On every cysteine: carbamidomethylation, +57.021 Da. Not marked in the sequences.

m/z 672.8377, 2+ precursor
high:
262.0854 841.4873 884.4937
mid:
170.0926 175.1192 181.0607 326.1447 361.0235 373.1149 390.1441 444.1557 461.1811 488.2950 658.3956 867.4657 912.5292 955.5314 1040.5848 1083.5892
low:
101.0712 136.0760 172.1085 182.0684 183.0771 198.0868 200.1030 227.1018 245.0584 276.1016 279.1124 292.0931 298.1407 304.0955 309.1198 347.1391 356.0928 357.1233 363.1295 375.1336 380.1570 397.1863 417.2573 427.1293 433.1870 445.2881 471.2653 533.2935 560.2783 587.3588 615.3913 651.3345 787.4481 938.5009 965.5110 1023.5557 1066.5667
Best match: NM(+15.99)QAPEAVAAK(+43.01)R
Estimated confidence: probable
Other candidates: -
Mods: oxidation on M2 and carbamylation on K11
Mass error: -0.5 ppm
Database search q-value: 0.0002
Peak labels:
  175.1192 y1
  417.2573 y3
  488.2950 y4
  587.3588 y5
  658.3956 y6
  787.4481 y7
  884.4937 y8
  955.5314 y9
  1083.5892 y10
  262.0854 b2
  390.1441 b3
  461.1811 b4
  471.2653 y4-NH3
  867.4657 y8-NH3
  938.5009 y9-NH3
  1066.5667 y10-NH3
  533.2935 y10-H2O^2+
  198.0868 b2-CH4SO
  245.0584 b2-NH3
  326.1447 b3-CH4SO
  373.1149 b3-NH3
  444.1557 b4-NH3
  433.1870 a4
  172.1085 int(QA-CO)
  200.1030 int(QA)
  227.1018 int(PE)
  276.1016 int(M(+15.99)Q)
  298.1407 int(APE)
  347.1391 int(M(+15.99)QA)
  101.0712 immonium Q

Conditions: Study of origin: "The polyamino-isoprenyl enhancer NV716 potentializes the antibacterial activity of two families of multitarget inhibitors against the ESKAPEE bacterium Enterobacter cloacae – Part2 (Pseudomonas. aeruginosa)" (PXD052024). Sample: Pseudomonas aeruginosa BWHPSA046. Sample conditions: strain: PAO1; material: total cell lysate; extract: streptavidin enrichment of desthiobiotin-clicked proteins. Proteolysis was carried out with trypsin. Instrument for these spectra: Q Exactive Plus. Processing: isotope clusters collapsed and converted to charge 1; other peaks left as measured.